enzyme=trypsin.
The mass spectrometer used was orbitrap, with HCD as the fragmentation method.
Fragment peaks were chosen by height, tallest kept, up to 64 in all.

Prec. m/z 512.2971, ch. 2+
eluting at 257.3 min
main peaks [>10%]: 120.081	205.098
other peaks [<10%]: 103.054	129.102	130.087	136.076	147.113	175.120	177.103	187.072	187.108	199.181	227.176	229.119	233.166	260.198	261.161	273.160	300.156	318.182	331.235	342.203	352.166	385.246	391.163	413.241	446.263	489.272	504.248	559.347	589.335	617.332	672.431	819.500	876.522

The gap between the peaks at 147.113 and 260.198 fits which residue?
Measured gap 113.085 versus residue mass 113.084: a match to leucine or isoleucine (L/I).

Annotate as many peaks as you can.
{"147.113": "y1 +K", "260.198": "y2 +L", "331.235": "y3 +A", "446.263": "y4 +D", "559.347": "y5 +L", "672.431": "y6 +L", "819.500": "y7 +F", "876.522": "y8 +G", "205.098": "b2 +FG", "352.166": "b3 +F", "129.102": "y1-H2O", "130.087": "y1-NH3", "177.103": "a2", "187.072": "int. DA", "199.181": "int. LL-CO", "227.176": "int. LL", "229.119": "int. LD", "233.166": "int. FL-CO", "261.161": "int. FL", "300.156": "int. LDA", "318.182": "int. GFL", "342.203": "int. LLD", "413.241": "int. LLDA", "489.272": "int. FLLD", "120.081": "imm. F"}

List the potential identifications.
FGFLLDALK (confidence 0.99)

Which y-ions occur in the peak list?
y1, y2, y3, y4, y5, y6, y7 and y8.